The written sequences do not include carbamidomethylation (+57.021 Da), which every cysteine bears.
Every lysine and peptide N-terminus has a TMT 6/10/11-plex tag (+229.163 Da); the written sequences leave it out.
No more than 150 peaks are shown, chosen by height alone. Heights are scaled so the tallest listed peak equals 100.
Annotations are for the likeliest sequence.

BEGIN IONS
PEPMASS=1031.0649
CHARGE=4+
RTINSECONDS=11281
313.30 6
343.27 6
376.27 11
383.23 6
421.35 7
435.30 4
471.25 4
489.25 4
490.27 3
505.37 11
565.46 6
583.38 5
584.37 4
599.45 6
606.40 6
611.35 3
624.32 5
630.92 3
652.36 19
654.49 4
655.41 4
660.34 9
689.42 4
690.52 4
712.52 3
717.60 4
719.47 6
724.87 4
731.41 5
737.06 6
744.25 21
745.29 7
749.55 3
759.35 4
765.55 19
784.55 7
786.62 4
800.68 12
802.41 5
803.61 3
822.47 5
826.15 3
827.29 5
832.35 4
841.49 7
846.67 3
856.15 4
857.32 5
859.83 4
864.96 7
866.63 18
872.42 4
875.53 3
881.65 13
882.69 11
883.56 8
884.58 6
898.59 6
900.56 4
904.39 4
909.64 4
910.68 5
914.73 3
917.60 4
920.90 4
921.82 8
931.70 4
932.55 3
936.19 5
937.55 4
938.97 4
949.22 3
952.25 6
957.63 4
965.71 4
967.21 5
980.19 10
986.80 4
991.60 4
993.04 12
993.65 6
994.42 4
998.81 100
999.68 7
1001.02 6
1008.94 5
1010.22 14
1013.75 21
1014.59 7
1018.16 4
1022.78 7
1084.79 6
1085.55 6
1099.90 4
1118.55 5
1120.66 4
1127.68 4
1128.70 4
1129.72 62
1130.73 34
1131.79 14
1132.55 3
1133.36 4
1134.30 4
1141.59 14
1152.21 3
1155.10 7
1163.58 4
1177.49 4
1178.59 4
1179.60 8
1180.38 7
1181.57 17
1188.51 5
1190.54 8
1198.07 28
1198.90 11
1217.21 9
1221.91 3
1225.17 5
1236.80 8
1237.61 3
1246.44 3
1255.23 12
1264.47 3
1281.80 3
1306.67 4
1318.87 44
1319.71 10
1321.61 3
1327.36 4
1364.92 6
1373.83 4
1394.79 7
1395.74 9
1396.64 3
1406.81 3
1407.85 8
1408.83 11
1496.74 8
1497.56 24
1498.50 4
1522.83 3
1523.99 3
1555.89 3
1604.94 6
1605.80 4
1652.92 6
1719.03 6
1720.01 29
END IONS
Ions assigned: b1 343.27 | y1 376.27 | y2 505.37 | y3 606.40 | y4 719.47 | b4 731.41 | y9++ 744.25 | y10++ or y5-H2O 800.68 | y6 917.60 | b7 1118.55 | y8 1129.72 | y8 isotope 1130.73 | b17++ 1198.07 | b8 1281.80 | b9 1394.79 | b10 1522.83 | b10 isotope 1523.99
Candidate: ILQM(ox)EEEYIQQLCEDIIQLKPDVVITEK (secure)
PTMs: oxidation on M4
Chemical formula: C175[13C]12H309N38[15N]3O57S2
Calculated monoisotopic mass: 4120.2296 Da
Error: +0.2 ppm
Intensity explained: 19%
Bonds covered: 14 of 27
Protein's organism: Homo sapiens
Observed mass: 4120.230 Da
Order taken from the database: L2-M4, Q11-I17, Q18-L19, P21-D22

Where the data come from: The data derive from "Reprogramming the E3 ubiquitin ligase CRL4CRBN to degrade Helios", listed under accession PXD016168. The origin of the sample is Homo sapiens. Experimental condition: run type: fraction series; strain: Jurkat; material: cells; health: T-cell acute lymphoblastic leukemia cell line; time: 4 hours; tmt channels: vehicle (DMSO) x3, ALV1 1 µM, ALV2 1 µM; fraction: 9. For digestion, trypsin was used. The instrument in this experiment was Orbitrap Fusion Lumos; ions were fragmented by CID. Expect fragment mass errors of up to 0.5 m/z.